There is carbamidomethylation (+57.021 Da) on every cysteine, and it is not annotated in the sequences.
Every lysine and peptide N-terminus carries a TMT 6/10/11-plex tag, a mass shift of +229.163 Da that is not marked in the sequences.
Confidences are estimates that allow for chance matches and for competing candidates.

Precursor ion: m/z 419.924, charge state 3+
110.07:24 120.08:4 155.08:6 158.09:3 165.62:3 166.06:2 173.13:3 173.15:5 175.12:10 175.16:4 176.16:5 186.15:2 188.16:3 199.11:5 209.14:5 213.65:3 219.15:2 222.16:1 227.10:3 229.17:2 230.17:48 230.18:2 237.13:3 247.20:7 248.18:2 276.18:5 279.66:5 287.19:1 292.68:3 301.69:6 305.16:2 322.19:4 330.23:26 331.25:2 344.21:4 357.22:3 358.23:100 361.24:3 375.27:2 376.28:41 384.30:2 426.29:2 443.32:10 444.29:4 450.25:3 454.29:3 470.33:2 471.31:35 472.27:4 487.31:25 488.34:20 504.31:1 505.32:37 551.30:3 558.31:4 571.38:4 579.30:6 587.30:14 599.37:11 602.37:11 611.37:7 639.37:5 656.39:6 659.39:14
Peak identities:
m/z 376.28: y1
m/z 505.32: y2
m/z 602.37: y3
m/z 301.69: y3 2+
m/z 659.39: y4
m/z 358.23: b1
m/z 471.31: b2
m/z 599.37: b3
m/z 656.39: b4
m/z 487.31: y2-H2O
m/z 292.68: y3-H2O 2+
m/z 454.29: b2-NH3
m/z 639.37: b4-NH3
m/z 330.23: a1
m/z 443.32: a2
m/z 571.38: a3
m/z 155.08: GP internal
m/z 199.11: PE-CO internal
m/z 227.10: PE internal
m/z 230.17: tag ion
First choice: QLQGPEK
Match probability: 0.99
Elemental formula: C50[13C]8H98N12[15N]2O16
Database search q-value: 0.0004
Protein match: Perilipin-3 (PLIN3, O60664)
Location: 308-314
Observed mass: 1256.750 Da

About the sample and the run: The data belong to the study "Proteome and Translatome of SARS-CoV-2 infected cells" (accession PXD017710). Biological source: Homo sapiens. Conditions of this sample: run type: fraction series; material: cells; fraction: 4. Digestion enzyme: trypsin. Note that the data were acquired on Q Exactive HF with HCD fragmentation.